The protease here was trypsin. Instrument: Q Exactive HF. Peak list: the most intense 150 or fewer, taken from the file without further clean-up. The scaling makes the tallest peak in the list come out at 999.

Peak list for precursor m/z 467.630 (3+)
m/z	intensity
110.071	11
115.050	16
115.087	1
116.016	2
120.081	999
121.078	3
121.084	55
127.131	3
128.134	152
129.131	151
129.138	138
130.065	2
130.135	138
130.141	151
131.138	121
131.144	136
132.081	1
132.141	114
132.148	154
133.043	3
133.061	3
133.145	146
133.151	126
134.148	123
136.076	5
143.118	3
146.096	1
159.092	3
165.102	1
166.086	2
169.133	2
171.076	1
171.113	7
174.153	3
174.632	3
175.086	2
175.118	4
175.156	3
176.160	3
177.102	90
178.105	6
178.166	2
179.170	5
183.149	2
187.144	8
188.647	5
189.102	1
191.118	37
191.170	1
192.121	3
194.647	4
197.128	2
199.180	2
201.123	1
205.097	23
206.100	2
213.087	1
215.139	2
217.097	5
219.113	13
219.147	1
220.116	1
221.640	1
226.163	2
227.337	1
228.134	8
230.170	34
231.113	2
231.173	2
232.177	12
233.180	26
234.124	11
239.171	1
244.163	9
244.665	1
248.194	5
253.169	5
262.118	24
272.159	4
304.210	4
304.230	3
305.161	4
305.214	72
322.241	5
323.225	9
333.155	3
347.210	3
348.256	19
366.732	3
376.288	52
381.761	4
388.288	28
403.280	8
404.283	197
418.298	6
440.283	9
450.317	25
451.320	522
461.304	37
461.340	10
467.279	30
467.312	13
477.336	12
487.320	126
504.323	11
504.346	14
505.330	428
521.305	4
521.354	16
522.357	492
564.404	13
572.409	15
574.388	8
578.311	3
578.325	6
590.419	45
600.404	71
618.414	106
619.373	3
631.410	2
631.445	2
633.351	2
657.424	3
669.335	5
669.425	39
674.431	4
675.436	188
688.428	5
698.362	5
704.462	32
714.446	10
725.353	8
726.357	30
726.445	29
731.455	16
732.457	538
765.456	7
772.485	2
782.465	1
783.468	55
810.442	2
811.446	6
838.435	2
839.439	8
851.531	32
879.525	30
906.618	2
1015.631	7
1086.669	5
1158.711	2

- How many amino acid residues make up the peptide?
  It contains 8 residues.

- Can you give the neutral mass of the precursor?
  1399.868 Da, which is the difference m/z − 1.00728 multiplied by 3.

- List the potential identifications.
  1) [TMTpro]-VTIGGFAK[TMTpro] (99%)

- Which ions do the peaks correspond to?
  internal GG = 115.05; immonium F = 120.08; immonium F 13C = 121.08; reporter ion = 127.13; reporter ion = 128.13; reporter ion = 129.13; reporter ion = 129.14; reporter ion = 130.14; reporter ion = 130.14; reporter ion = 131.14; reporter ion = 131.14; reporter ion = 132.14; reporter ion = 132.15; reporter ion = 133.15; reporter ion = 133.15; reporter ion = 134.15; internal IG-CO = 143.12; internal IG = 171.11; internal GF-CO = 177.10; internal GF-CO 13C = 178.11; internal TI-CO = 187.14; internal FA-CO = 191.12; internal FA-CO 13C = 192.12; internal TI-H2O = 197.13; internal GF = 205.10; internal GF 13C = 206.10; internal TI = 215.14; internal FA = 219.11; internal FA 13C = 220.12; y1²⁺ = 226.16; internal IGG = 228.13; y2-NH3²⁺ = 253.17; internal GGF = 262.12; internal TIG = 272.16; intact tag = 305.21; internal GGFA = 333.16; a1 = 376.29; b1 = 404.28; y1 = 451.32; a2 = 477.34; b2-H2O = 487.32; y2-H2O = 504.35; b2 = 505.33; y2 = 522.36; a3 = 590.42; b3-H2O = 600.40; b3 = 618.41; b4-H2O = 657.42; y3 = 669.43; b4 = 675.44; a5 = 704.46; b5-H2O = 714.45; y4 = 726.45; b5 = 732.46; y5 = 783.47; a6 = 851.53; b6 = 879.53